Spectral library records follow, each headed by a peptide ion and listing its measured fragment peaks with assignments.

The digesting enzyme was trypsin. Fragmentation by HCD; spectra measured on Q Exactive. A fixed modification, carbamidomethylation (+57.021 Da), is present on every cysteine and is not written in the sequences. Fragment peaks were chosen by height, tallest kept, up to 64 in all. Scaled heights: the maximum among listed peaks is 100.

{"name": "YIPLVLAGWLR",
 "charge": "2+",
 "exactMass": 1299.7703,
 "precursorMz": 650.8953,
 "ms2": [[90.499, 3], [91.055, 4], [101.071, 6, "int AG-CO"], [102.055, 10], [110.072, 6], [113.848, 3], [119.049, 3], [120.081, 27], [129.066, 4, "int AG"], [129.102, 15], [130.065, 11], [130.086, 4], [136.076, 90, "Imm-Y"], [141.102, 4], [143.118, 6], [147.113, 8], [157.133, 7, "int LA-CO"], [159.092, 7, "Imm-W"], [169.097, 5], [171.113, 6], [173.128, 8], [175.119, 24, "y1"], [183.149, 91, "int IP-CO"], [185.092, 3], [185.128, 5, "int LA"], [185.165, 14, "int LV-CO"], [187.071, 3], [197.129, 3], [199.180, 4], [201.123, 10], [211.144, 100, "int IP"], [213.087, 4], [213.160, 8, "int LV"], [215.139, 6], [227.175, 3], [229.119, 3], [233.165, 4], [242.150, 3, "int LAG"], [243.134, 3], [249.091, 8], [249.160, 72, "a2"], [258.145, 3], [261.160, 4], [271.176, 3, "y2-NH3"], [277.154, 11, "b2"], [288.203, 3, "y2"], [310.212, 41, "int PLV"], [348.159, 4], [395.302, 3], [423.296, 9, "int IPLV"], [457.252, 8, "y3-NH3"], [474.283, 3, "y3"], [494.335, 4, "int PLVLA"], [512.819, 14, "y9^2"], [531.304, 26, "y4"], [602.341, 40, "y5"], [683.346, 34], [715.424, 60, "y6"], [782.414, 7], [814.493, 70, "y7"], [927.577, 21, "y8"], [929.448, 3], [1024.630, 66, "y9"], [1030.497, 3]]}
Estimated probability: 99%

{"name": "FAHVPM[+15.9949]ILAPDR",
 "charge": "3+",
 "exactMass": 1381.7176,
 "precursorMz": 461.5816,
 "ms2": [[101.071, 5], [102.055, 10], [110.072, 72, "Imm-H"], [112.087, 6, "Imm-R-NH3"], [115.087, 8], [116.071, 6], [120.081, 60, "Imm-F"], [129.102, 65], [130.086, 9], [136.076, 18], [143.118, 10], [147.113, 13], [157.134, 10, "int LA-CO"], [158.092, 8, "y1-NH3"], [159.091, 5], [175.119, 85, "y1"], [185.129, 6, "int LA"], [185.165, 15], [191.118, 5, "a2"], [194.103, 12, "y3^2"], [197.128, 5, "int VP"], [199.180, 11], [201.123, 6], [209.103, 6, "int AH"], [209.140, 7, "int HV-CO"], [213.087, 7, "int PD"], [213.160, 5], [215.139, 6], [233.132, 8], [237.134, 9, "int HV"], [245.096, 9, "int PM[+15.9949]"], [251.660, 6], [272.172, 7], [273.119, 7, "y2-NH3"], [276.650, 16, "b5^2"], [289.161, 10], [290.146, 7, "y2"], [304.171, 16], [318.169, 44], [350.167, 21, "b6^2"], [353.151, 10], [356.171, 36, "b3"], [359.028, 21], [360.713, 12], [370.172, 17, "y3-NH3"], [387.198, 53, "y3"], [392.712, 7], [418.205, 11], [427.245, 8, "a4"], [429.089, 8], [441.208, 6, "y4-NH3"], [455.240, 41, "b4"], [458.236, 100, "y4"], [474.214, 10], [529.732, 6], [538.736, 14], [546.299, 14], [552.294, 8, "b5"], [568.236, 7], [571.320, 47, "y5"], [659.384, 7], [684.403, 9, "y6"], [699.328, 27, "b6"], [812.411, 14, "b7"]]}
Estimated probability: 99%

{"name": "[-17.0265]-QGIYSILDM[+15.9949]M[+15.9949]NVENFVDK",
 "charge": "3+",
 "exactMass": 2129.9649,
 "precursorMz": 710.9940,
 "ms2": [[147.113, 62, "y1"], [159.092, 27], [173.128, 56], [175.119, 59], [185.092, 24], [185.129, 33], [185.165, 70], [187.108, 27], [187.144, 28], [197.129, 27], [199.181, 76], [201.123, 64], [205.097, 27], [213.160, 46], [214.053, 34], [215.139, 38], [223.108, 24], [226.119, 32], [227.175, 62], [228.134, 22], [229.118, 35], [233.092, 72], [233.165, 24], [242.150, 31], [243.134, 25], [244.093, 27], [249.090, 50], [249.160, 23], [251.102, 31], [254.150, 78, "a3"], [261.156, 30], [262.140, 100, "y2"], [263.069, 33], [272.172, 45], [301.187, 47], [304.165, 47], [342.202, 27, "int ILD"], [346.176, 23], [361.208, 42, "y3"], [362.174, 31], [376.153, 23, "int LDM[+15.9949]"], [385.256, 59], [417.213, 47, "a4"], [445.209, 36, "b4"], [500.282, 45], [508.278, 32, "y4"], [514.231, 50, "b5-H2O"], [532.237, 35, "b5"], [613.368, 41], [622.319, 45, "y5"], [629.776, 23, "y10^2"], [650.312, 25], [708.331, 34], [733.352, 22, "y6-H2O"], [742.409, 57], [751.362, 95, "y6"], [758.477, 24], [850.433, 30, "y7"], [855.398, 50], [870.468, 57], [956.442, 34], [964.476, 33, "y8"], [1057.493, 51], [1111.509, 27, "y9"]]}
Estimated probability: 99%

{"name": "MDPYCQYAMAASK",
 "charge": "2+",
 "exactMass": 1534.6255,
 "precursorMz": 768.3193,
 "ms2": [[110.071, 6], [120.081, 14], [126.055, 4], [129.102, 36, "y1-H2O"], [130.086, 15, "y1-NH3"], [133.043, 9, "Imm-C(cam)"], [136.075, 50, "Imm-Y"], [147.112, 26, "y1"], [173.128, 7], [174.058, 13], [175.090, 4, "int AM-CO"], [175.119, 4], [178.064, 7], [181.097, 8], [185.092, 7, "int DP-CO"], [187.107, 5], [201.069, 18], [201.123, 8], [203.084, 4, "int AM"], [213.086, 7, "int DP"], [215.139, 4], [216.134, 12, "y2-H2O"], [219.079, 16, "a2"], [233.128, 100, "int PY-CO"], [234.144, 42, "y2"], [247.074, 26, "b2"], [261.123, 41, "int PY"], [274.121, 5, "int AMA"], [278.149, 6], [283.143, 7], [289.096, 15, "int CQ"], [305.181, 26, "y3"], [324.100, 6, "int YC"], [330.144, 4], [344.127, 9, "b3"], [363.165, 5, "int QYA"], [365.116, 5], [376.150, 6, "int DPY"], [376.218, 28, "y4"], [393.158, 6], [421.153, 23, "int PYC"], [438.180, 5], [452.159, 13, "int YCQ"], [507.259, 19, "y5"], [523.196, 9, "int CQYA"], [548.217, 4], [549.212, 14, "int PYCQ"], [578.296, 24, "y6"], [645.285, 29, "y11^2"], [645.786, 31, "y11^2 iso1"], [712.274, 7, "int PYCQY"], [741.358, 25, "y7"], [783.312, 7, "int PYCQYA"], [796.309, 4], [818.365, 5], [852.393, 10, "y8-NH3"], [869.416, 17, "y8"], [914.349, 4], [1012.430, 4], [1029.448, 42, "y9"], [1192.510, 18, "y10"], [1259.590, 6], [1289.563, 8, "y11"], [1290.565, 10, "y11 iso1"]]}
Estimated probability: 99%

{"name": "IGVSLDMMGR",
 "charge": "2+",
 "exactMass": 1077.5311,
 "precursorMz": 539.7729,
 "ms2": [[84.045, 2], [84.081, 7], [86.097, 100, "Imm-L/I"], [87.056, 1], [88.040, 1, "Imm-D"], [89.929, 2], [91.926, 2], [102.055, 3], [104.053, 3, "Imm-M"], [107.273, 1], [110.071, 2], [112.087, 1, "Imm-R-NH3"], [120.081, 7], [129.102, 11, "int GV-CO"], [130.086, 2], [136.075, 4], [143.118, 5, "a2"], [147.112, 3], [157.097, 2, "int GV"], [157.133, 2], [158.092, 2, "y1-NH3"], [159.113, 3, "int VS-CO"], [171.112, 25, "b2"], [173.128, 4, "int SL-CO"], [175.119, 6, "y1"], [185.128, 1], [185.164, 2], [187.107, 6, "int VS"], [201.123, 4, "int SL"], [213.160, 1], [215.114, 2, "y2-NH3"], [225.159, 4], [226.118, 2, "int GVS-H2O"], [229.118, 1, "int LD"], [232.140, 3, "y2"], [244.128, 4, "int GVS"], [247.074, 1, "int DM"], [258.145, 1], [265.118, 2], [270.181, 4, "b3"], [284.197, 1], [311.207, 1], [316.150, 4, "int SLD"], [339.202, 3, "b4-H2O"], [346.154, 2, "y3-NH3"], [353.217, 2], [357.212, 2, "b4"], [363.180, 4, "y3"], [494.220, 18, "y4"], [559.319, 1], [609.247, 17, "y5"], [722.331, 12, "y6"], [791.345, 1, "y7-H2O"], [809.362, 39, "y7"], [908.430, 6, "y8"], [965.452, 23, "y9"]]}
Estimated probability: 99%

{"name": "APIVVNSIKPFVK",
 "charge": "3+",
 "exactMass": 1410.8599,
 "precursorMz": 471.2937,
 "ms2": [[104.053, 31], [110.071, 14], [120.081, 17, "Imm-F"], [129.102, 67, "y1-H2O"], [130.086, 40, "y1-NH3"], [136.076, 19], [141.102, 68, "a2"], [147.113, 56, "y1"], [169.097, 50, "b2"], [171.149, 36, "int VV-CO"], [175.119, 18], [183.149, 100, "int PI-CO"], [185.165, 45, "int IV-CO"], [199.144, 21, "int VV"], [199.180, 11], [202.081, 6, "int NS"], [211.144, 51, "int PI"], [213.159, 43, "int IV"], [214.118, 9, "int VN"], [217.133, 9, "int PF-CO"], [219.113, 8], [231.112, 9], [245.128, 17, "int PF"], [246.090, 7], [246.181, 17, "y2"], [250.118, 10], [282.180, 8, "b3"], [283.111, 11], [283.139, 5, "int VNS-H2O"], [284.172, 7], [288.202, 6], [301.151, 6, "int VNS"], [310.212, 24, "int PIV"], [313.188, 5, "int VVN"], [344.197, 11, "int PFV"], [381.249, 5, "b4"], [401.286, 9], [409.280, 5, "int PIVV"], [409.759, 6, "y7^2"], [431.236, 12], [438.754, 16], [447.614, 46, "y12^3"], [466.781, 25, "y8^2"], [490.301, 58, "y4"], [514.370, 9], [515.372, 10], [516.315, 31, "y9^2"], [546.268, 6], [565.849, 50, "y10^2"], [618.396, 23, "y5"], [622.391, 21, "y11^2"], [629.397, 10], [630.399, 18], [731.479, 9, "y6"], [786.448, 6], [793.462, 6], [803.447, 18], [818.511, 15, "y7"], [885.517, 6], [915.530, 6, "y8-NH3"], [932.555, 34, "y8"], [1005.482, 6], [1031.622, 20, "y9"], [1130.694, 5, "y10"]]}
Estimated probability: 99%